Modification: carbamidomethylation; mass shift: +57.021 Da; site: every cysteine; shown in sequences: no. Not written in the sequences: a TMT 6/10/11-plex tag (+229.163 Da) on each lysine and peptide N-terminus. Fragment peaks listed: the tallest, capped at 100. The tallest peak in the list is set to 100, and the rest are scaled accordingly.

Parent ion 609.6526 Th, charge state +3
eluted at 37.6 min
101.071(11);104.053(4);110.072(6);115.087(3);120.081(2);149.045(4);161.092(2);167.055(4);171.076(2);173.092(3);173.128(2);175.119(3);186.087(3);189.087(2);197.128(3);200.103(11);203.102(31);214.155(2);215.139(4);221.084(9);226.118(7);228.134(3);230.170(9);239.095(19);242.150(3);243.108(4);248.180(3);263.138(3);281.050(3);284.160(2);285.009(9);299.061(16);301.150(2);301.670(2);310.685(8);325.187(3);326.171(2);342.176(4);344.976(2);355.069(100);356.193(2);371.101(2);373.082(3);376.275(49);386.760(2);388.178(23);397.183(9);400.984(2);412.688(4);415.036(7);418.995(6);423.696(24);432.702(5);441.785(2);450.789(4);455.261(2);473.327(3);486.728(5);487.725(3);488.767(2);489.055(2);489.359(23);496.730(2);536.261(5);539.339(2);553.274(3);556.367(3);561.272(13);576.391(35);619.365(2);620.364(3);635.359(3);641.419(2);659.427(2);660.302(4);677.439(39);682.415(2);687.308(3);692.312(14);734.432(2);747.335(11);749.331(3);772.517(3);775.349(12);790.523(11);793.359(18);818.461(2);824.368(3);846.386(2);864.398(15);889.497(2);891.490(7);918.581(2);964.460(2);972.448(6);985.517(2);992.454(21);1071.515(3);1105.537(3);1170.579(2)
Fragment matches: 203.102 y2+ +PS, 660.302 b4+, 747.335 b5+ +S, 972.448 b7+ +PQ, 1071.515 b8+ +V, 1170.579 b9+ +V, 101.071 imm(Q), 230.170 intact tag
Sequences that fit:
- AEDDSPQVVVQNLPS (prob. 90%)
Molecular formula: C75[13C]4H128N19[15N]O29; Mass error: +5.4 ppm; Intensity explained: 10%; Bonds covered: 6 of 14; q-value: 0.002; Protein: Phosphoribosylformylglycinamidine cyclo-ligase (purM, A0A6P1ZDC3); Location: 338-352; Measured neutral mass: 1825.936 Da; Residues whose order the peaks leave open: A1-D4, P6-Q7, V10-L13, P14-S15

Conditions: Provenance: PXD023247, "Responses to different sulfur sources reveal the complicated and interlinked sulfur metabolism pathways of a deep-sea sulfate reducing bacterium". The sample is from Oceanidesulfovibrio marinus. Recorded for this sample: run type: fraction series; strain: CS1; material: cells. Enzyme used for proteolysis: trypsin. Tandem mass spectra were obtained on Q Exactive Plus by means of HCD fragmentation.